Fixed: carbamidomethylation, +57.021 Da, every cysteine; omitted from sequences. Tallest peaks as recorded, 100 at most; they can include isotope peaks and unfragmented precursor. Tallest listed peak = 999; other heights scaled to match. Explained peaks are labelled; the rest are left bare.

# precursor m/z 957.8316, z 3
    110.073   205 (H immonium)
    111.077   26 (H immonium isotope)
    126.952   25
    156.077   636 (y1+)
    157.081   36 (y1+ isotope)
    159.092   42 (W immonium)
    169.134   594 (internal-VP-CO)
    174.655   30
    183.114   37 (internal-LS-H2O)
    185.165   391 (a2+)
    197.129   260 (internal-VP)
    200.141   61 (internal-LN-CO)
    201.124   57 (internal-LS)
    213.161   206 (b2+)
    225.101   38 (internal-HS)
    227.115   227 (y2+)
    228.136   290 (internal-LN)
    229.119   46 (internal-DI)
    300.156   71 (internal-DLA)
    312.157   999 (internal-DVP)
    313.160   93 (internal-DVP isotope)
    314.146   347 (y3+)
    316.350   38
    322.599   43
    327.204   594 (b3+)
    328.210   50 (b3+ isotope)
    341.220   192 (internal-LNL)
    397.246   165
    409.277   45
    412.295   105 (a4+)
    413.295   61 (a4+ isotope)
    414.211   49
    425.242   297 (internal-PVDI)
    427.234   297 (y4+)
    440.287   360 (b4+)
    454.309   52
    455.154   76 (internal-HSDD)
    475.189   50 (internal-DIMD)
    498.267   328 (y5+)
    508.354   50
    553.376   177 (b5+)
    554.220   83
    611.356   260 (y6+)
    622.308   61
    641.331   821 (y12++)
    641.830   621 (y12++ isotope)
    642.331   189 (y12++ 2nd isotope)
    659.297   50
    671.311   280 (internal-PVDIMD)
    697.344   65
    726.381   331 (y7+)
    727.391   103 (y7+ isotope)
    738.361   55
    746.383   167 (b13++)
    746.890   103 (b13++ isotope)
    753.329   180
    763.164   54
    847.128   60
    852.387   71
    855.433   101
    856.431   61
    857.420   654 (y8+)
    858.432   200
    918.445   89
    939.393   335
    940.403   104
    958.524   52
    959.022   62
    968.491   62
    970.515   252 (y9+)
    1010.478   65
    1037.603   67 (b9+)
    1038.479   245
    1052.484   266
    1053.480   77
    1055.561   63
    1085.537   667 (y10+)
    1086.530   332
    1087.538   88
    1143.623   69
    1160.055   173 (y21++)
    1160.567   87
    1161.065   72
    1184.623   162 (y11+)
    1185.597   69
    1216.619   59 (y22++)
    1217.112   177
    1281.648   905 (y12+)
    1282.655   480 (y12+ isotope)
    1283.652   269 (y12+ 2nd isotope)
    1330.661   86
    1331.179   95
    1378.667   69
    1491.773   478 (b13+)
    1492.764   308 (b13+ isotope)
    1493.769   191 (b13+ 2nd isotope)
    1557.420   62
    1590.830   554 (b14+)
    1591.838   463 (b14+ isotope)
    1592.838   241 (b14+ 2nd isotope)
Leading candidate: VLNLLWNLAHSDDVPVDIMDLALSAH (prob. 99%)
PTMs: none | Molecular formula: C129H203N33O39S | Monoisotopic mass: 2870.4637 Da | Cleavages seen: 18 of 25 | Precursor neutral mass: 2870.473 Da | Stretches of unproven order: V1-L2, W6-A9, H10-D13

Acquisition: Taxon: Homo sapiens. Fragmentation = HCD.